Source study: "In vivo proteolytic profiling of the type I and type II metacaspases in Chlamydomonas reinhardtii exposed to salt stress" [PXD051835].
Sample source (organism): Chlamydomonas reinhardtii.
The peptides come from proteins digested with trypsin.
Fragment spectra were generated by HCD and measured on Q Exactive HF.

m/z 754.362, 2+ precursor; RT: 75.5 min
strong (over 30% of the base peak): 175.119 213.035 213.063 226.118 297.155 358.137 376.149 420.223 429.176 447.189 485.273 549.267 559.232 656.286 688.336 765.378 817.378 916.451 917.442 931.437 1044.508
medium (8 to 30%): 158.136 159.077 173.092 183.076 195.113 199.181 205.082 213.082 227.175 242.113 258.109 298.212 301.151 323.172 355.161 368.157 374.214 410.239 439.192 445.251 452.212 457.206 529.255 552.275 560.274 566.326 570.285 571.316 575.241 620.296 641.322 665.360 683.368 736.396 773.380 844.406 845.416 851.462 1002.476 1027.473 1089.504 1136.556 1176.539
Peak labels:
- y1+, 175.119
- y3+, 374.214
- y4+, 445.251
- y5+, 560.274
- y6+, 688.336
- y7+, 817.378
- y8+, 916.451
- y9+, 1044.508
- y9-NH3+, 1027.473
- y10-H2O++, 549.267
- b3-NH3+, 376.149
- b4-NH3+, 447.189
- b5-NH3+, 575.241
- internal TAQ, 301.151
Best candidate: QYTAQVEQDAQAR
Assignment confidence: 0.99
Other possibilities: none in contention
Mods: none
Formula: C62H98N20O24
Calculated monoisotopic mass: 1506.7063 Da
Backbone bonds with an ion: 8 of 12
Organism: Chlamydomonas reinhardtii
Neutral mass: 1506.709 Da
Order not shown by the fragments: Q1-A4, Q11-A12